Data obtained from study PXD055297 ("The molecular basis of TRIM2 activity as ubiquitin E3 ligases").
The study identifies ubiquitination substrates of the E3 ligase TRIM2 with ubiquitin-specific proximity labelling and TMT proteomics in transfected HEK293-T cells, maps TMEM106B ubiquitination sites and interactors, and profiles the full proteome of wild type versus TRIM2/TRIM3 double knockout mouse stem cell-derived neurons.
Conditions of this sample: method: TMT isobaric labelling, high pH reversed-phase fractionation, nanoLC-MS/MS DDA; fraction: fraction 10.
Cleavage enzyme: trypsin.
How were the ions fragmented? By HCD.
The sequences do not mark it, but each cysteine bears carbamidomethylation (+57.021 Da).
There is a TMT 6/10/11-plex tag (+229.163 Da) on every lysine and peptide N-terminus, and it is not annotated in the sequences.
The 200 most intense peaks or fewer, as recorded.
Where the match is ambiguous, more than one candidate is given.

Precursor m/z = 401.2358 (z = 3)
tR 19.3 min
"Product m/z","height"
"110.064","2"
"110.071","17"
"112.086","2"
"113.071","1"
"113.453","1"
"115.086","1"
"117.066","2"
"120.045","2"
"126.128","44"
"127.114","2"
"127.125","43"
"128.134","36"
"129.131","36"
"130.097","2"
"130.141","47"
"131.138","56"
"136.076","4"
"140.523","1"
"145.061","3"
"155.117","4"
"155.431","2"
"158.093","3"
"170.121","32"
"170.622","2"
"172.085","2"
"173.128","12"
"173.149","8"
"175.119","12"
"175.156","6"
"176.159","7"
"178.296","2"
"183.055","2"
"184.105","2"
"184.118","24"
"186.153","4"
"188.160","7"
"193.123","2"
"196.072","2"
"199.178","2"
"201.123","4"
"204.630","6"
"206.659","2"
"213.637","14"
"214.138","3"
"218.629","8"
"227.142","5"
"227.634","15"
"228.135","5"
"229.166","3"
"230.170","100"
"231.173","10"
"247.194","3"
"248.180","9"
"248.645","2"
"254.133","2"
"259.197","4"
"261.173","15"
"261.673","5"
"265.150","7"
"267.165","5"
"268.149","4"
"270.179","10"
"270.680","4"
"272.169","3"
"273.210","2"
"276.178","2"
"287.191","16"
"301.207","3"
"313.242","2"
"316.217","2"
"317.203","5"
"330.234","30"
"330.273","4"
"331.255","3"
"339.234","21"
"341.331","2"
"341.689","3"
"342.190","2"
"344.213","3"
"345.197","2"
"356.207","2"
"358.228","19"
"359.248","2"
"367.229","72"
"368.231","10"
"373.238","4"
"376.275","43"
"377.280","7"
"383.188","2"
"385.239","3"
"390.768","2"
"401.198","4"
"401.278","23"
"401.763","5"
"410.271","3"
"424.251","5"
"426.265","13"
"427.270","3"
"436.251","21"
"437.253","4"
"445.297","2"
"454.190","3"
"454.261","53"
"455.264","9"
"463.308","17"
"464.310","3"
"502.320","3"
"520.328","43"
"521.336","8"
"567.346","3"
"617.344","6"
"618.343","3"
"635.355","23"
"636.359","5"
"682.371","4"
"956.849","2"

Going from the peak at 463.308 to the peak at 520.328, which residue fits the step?
The separation is 57.020, consistent with glycine (G) at residue mass 57.021.

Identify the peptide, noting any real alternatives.
- HSLDGSK (0.99)

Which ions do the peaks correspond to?
y1 376.275; y2 463.308; y3 520.328; y4 635.355; b1 367.229; b1++ 184.118; b2 454.261; b2++ 227.634; b3 567.346; b4 682.371; b4++ 341.689; y1-NH3 359.248; y2-H2O 445.297; y3-H2O 502.320; y4-H2O 617.344; b2-H2O 436.251; b2-H2O++ 218.629; a1 339.234; a2 426.265; int. GS-CO 117.066; int. GS 145.061; int. SL-CO 173.128; int. SL 201.123; H immonium 110.071; tag ion 230.170; reporter 126.128; reporter 127.125; reporter 128.134; reporter 129.131; reporter 130.141; reporter 131.138; b2++ isotope 228.135; tag ion isotope 231.173; b4++ isotope 342.190; b1 isotope 368.231; y1 isotope 377.280; a2 isotope 427.270; b2-H2O isotope 437.253; b2 isotope 455.264; y2 isotope 464.310; y3 isotope 521.336; y4-H2O isotope 618.343; y4 isotope 636.359

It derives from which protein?
Capping protein-inhibiting regulator of actin dynamics (CRACD, Q6ZU35, Homo sapiens), residues 1071 to 1077; number of other genes with the same peptide: 1.

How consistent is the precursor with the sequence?
Compared with the calculated m/z (401.2362), the error amounts to -1.0 ppm.